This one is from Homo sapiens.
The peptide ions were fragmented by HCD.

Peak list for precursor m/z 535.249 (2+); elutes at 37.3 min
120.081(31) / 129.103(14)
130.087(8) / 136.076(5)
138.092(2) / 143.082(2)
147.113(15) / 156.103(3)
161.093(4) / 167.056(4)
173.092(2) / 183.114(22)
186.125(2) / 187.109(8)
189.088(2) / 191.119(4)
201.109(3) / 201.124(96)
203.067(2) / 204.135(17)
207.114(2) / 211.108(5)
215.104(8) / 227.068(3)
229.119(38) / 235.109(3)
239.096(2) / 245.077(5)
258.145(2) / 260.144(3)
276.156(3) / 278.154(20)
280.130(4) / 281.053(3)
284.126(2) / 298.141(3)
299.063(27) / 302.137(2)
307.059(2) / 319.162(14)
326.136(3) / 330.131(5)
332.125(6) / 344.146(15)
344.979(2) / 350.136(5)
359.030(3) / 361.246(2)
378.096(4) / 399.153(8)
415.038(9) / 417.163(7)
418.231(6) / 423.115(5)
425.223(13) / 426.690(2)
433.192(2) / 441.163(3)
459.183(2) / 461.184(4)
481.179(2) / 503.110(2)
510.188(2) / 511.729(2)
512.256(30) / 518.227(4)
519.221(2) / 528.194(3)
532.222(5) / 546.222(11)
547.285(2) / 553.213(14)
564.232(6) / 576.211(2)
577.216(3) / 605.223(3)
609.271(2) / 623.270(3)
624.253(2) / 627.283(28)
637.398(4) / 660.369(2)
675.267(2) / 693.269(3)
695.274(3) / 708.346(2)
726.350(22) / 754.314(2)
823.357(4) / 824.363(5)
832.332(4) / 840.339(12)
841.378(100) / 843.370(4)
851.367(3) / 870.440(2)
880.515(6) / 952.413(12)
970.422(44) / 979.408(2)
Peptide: VEDVDSFMK
Estimated confidence: almost certain, 99%
Could also be: none found
Modified residues: none
Protein: Prefoldin subunit 3 (VBP1, P61758)
Organism: Homo sapiens
Precursor neutral mass: 1068.483 Da
Residues whose order the peaks leave open: none
Peak labels: y1 +K 147.113 | y2 +M 278.154 | y3 +F 425.223 | y4 +S 512.256 | y5 +D 627.283 | y6 +V 726.350 | y7 +D 841.378 | y8 +E 970.422 | b2 +VE 229.119 | b3 +D 344.146 | y1-H2O 129.103 | y1-NH3 130.087 | y2-H2O 260.144 | y5-H2O 609.271 | y6-H2O 708.346 | y8-H2O 952.413 | b2-H2O 211.108 | b3-H2O 326.136 | a2 201.124 | int DV-CO 187.109 | int DS 203.067 | int SF-CO 207.114 | int DV 215.104 | int ED-H2O 227.068 | int SF 235.109 | int ED 245.077 | int VDS-H2O 284.126 | int VDS 302.137 | int DVD 330.131 | int DSF-H2O 332.125 | int DSF 350.136 | int DVDS 417.163 | int DSFM 481.179 | immonium F 120.081